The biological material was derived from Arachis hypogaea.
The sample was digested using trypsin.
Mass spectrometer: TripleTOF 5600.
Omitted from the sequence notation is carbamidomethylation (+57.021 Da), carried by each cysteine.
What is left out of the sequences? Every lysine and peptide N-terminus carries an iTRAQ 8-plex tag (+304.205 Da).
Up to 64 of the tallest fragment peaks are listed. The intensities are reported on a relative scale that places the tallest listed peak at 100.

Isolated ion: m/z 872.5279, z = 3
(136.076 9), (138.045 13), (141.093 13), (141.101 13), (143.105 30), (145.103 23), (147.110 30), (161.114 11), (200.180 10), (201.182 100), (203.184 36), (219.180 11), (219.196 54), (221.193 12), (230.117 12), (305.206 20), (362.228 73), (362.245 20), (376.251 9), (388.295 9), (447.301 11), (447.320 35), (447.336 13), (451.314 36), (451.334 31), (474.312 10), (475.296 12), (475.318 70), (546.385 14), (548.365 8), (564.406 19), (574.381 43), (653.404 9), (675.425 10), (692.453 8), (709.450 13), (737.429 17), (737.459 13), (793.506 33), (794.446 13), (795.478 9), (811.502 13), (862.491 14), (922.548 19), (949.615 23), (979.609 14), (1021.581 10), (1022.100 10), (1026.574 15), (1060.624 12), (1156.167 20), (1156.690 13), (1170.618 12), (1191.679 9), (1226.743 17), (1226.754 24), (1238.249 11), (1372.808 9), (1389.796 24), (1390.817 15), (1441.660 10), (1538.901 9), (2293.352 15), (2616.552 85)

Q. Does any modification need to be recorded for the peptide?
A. No, there is none to report.

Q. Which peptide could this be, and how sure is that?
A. GIVYGKPTNQGVTQLK
Probability: 0.99

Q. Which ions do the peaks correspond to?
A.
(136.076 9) imm(Y), (138.045 13) ?, (141.093 13) ?, (141.101 13) ?, (143.105 30) ?, (145.103 23) ?, (147.110 30) ?, (161.114 11) ?, (200.180 10) ?, (201.182 100) ?, (203.184 36) ?, (219.180 11) ?, (219.196 54) ?, (221.193 12) ?, (230.117 12) ?, (305.206 20) ?, (362.228 73) b1, (362.245 20) ?, (376.251 9) ?, (388.295 9) ?, (447.301 11) ?, (447.320 35) a2, (447.336 13) ?, (451.314 36) y1, (451.334 31) ?, (474.312 10) ?, (475.296 12) y6^2+, (475.318 70) b2, (546.385 14) a3, (548.365 8) ?, (564.406 19) y2, (574.381 43) b3, (653.404 9) b7-H2O^2+, (675.425 10) y3-NH3, (692.453 8) y3, (709.450 13) a4, (737.429 17) ?, (737.459 13) b4, (793.506 33) y4, (794.446 13) ?, (795.478 9) ?, (811.502 13) ?, (862.491 14) b11^2+, (922.548 19) ?, (949.615 23) y6, (979.609 14) ?, (1021.581 10) y13^2+, (1022.100 10) ?, (1026.574 15) b14^2+, (1060.624 12) y7-NH3, (1156.167 20) ?, (1156.690 13) ?, (1170.618 12) ?, (1191.679 9) y8, (1226.743 17) ?, (1226.754 24) b6, (1238.249 11) ?, (1372.808 9) ?, (1389.796 24) y10, (1390.817 15) ?, (1441.660 10) ?, (1538.901 9) b9, (2293.352 15) ?, (2616.552 85) ?

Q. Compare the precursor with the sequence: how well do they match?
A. The computed m/z is 872.5264; the error is therefore +1.7 ppm.

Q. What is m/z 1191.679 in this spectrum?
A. m/z 1191.679, ion y8, the last 8 residues (NQGVTQLK), charge 1+.

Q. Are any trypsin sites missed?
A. None were missed.

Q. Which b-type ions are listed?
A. b1, b2, b3, b4, b6, b9, b11 and b14.